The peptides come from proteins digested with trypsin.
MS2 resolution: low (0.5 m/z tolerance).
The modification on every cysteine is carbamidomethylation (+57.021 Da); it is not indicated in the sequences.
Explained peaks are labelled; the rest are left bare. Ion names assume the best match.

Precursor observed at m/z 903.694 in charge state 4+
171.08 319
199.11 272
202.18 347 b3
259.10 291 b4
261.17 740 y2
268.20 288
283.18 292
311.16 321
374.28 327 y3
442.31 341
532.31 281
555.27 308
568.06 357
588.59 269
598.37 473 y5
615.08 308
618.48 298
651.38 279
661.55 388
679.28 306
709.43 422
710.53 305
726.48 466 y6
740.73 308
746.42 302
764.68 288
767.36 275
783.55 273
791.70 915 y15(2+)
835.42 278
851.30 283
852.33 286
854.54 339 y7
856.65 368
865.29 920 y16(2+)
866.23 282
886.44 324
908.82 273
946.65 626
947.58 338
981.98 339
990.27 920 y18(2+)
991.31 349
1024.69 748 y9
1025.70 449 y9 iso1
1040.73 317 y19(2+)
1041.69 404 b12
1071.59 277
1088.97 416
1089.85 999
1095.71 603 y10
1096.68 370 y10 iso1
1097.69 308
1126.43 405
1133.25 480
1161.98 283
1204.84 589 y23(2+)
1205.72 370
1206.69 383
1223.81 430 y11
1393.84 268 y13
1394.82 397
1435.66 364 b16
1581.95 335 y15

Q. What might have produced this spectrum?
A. SGGGSGGPLSHFYSGSPTSYFTSGLQAGLKQSHLNK
Chance of being right: 99%

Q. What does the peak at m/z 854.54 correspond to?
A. Peak at m/z 854.54, assigned y7: the last 7 residues (KQSHLNK), charge 1+.

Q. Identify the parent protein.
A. Ribonucleoprotein PTB-binding 1 (Raver1, Q9CW46), residues 637 to 672 (not unique: other genes encoding it, 1).